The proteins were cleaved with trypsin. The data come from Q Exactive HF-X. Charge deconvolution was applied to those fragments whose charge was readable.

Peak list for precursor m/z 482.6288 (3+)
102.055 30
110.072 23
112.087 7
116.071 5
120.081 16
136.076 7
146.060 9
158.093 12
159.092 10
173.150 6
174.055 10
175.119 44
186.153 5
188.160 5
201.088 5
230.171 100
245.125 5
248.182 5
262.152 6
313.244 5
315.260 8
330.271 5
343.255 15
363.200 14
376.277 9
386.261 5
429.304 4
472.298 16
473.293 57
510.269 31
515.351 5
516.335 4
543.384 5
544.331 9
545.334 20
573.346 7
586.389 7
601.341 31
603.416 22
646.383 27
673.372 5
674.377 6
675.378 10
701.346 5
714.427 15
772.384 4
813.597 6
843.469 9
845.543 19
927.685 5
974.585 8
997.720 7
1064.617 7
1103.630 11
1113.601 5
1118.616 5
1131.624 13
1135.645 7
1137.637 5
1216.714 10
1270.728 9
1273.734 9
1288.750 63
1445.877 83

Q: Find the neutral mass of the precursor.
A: Evaluating 3 × (m/z − 1.00728) gives 1444.865 Da.

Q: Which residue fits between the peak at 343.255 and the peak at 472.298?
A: A residue mass of 129.043, that of glutamate (E), matches the observed gap of 129.043.

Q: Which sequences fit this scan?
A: [+229.1629]-LEELEAK[+229.1629]R (confidence 99%)

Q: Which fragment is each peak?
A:
230.171 whole tag
1445.877 prec
175.119 y1
601.341 b3
102.055 imm. E
603.416 y3
845.543 y5
472.298 b2
714.427 b4
343.255 b1
158.093 y1-NH3
1103.630 y7
843.469 b5
315.260 a1
974.585 y6
586.389 y3-NH3
112.087 imm. R-NH3
573.346 a3
515.351 y2-NH3

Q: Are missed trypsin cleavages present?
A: 1 altogether: after K7.

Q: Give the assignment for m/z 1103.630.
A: mz=1103.630; ion=y7; description=the last 7 residues (EELEAKR), charge 1+

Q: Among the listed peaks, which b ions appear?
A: b1, b2, b3, b4 and b5.